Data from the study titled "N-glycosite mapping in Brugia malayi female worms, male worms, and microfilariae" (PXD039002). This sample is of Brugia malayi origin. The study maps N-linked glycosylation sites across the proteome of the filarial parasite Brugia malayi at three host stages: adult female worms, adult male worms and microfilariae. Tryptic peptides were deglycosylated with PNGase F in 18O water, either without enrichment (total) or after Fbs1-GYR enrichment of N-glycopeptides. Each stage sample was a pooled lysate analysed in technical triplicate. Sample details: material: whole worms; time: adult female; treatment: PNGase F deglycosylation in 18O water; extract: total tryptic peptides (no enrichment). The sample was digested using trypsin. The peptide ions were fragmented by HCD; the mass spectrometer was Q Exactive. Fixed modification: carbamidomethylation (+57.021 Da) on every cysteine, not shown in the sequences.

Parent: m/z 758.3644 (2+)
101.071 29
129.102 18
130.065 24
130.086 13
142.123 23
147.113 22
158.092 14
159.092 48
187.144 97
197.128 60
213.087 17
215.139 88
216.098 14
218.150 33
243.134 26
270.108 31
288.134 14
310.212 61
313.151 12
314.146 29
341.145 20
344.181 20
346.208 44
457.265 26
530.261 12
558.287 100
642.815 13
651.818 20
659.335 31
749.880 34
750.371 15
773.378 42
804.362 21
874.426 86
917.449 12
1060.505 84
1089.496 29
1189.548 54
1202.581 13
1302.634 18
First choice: NAQIGDIWGQEER
Confidence in the match: probable
Also possible: none
Chemical formula: C64H98N20O23
Calculated monoisotopic mass: 1514.7114 Da
Cleavages seen: 4 of 12
Neutral mass: 1514.714 Da
Order not fixed by the main ion series: N1-Q3, G5-D6, W8-R13
Interpreted peaks:
101.071,imm(Q)
158.092,a2
159.092,imm(W)
314.146,b3
804.362,y6
917.449,y7
1089.496,y9
1202.581,y10
Probable co-eluting peptide: ITIEWTNTPDGAAK, 2+, precursor 758.89. Ions: y1 147.113, b2 215.139, y2 218.150, y4 346.208, b4 457.265, y6 558.287, y7 659.335, y8 773.378, y9 874.426, y10 1060.505, y11 1189.548, y12 1302.634